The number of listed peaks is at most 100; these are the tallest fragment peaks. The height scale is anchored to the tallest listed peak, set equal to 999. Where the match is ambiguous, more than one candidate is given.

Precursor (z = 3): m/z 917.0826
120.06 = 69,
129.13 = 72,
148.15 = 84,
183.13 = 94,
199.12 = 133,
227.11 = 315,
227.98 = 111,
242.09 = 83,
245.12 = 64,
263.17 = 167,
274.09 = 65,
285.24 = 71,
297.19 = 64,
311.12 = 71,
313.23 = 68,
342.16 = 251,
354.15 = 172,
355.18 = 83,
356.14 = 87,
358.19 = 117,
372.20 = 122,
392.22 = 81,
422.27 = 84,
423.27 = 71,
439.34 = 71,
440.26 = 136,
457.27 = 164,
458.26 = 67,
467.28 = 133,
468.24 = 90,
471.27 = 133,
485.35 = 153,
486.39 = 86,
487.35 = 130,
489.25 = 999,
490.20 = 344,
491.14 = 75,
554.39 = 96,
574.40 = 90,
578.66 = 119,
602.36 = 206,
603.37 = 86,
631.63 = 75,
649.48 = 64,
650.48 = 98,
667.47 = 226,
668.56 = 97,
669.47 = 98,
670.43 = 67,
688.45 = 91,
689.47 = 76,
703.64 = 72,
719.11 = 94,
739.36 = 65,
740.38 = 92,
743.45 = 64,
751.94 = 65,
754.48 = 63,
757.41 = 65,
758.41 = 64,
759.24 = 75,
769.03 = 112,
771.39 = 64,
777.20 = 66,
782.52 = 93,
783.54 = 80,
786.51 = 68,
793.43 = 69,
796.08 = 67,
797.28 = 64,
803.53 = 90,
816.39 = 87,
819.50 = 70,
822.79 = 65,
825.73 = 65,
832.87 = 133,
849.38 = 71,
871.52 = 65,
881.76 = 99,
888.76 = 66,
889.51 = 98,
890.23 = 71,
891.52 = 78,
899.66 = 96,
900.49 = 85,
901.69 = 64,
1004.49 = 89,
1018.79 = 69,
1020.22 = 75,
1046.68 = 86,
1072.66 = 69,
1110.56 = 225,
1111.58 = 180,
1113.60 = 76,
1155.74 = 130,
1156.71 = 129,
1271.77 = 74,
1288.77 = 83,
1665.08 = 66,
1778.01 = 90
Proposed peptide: EANGLPIM(ox)ESNC(cam)FDPSKIQLPEDE, strong
Mass error: +0.0 ppm
Share of listed intensity explained: 33%
Observed mass: 2748.226 Da
Order not shown by the fragments: E1-G4, P6-F13, P15-Q19
Peak assignments: 148.15 = y1 | 263.17 = y2 | 392.22 = y3 | 489.25 = y4 | 602.36 = y5 | 1155.74 = y10 | 578.66 = y10^2 | 372.20 = b4 | 485.35 = b5 | 740.38 = b13^2 | 245.12 = y2-H2O | 471.27 = y4-H2O | 183.13 = b2-H2O | 297.19 = b3-H2O | 354.15 = b4-H2O | 467.28 = b5-H2O | 457.27 = a5 | 554.39 = a6 | 120.06 = F immonium | 490.20 = y4 iso1 | 603.37 = y5 iso1

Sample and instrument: Proteins were subjected to digestion with trypsin. The spectra were recorded on Orbitrap Eclipse. Fragment tolerance: 0.5 m/z.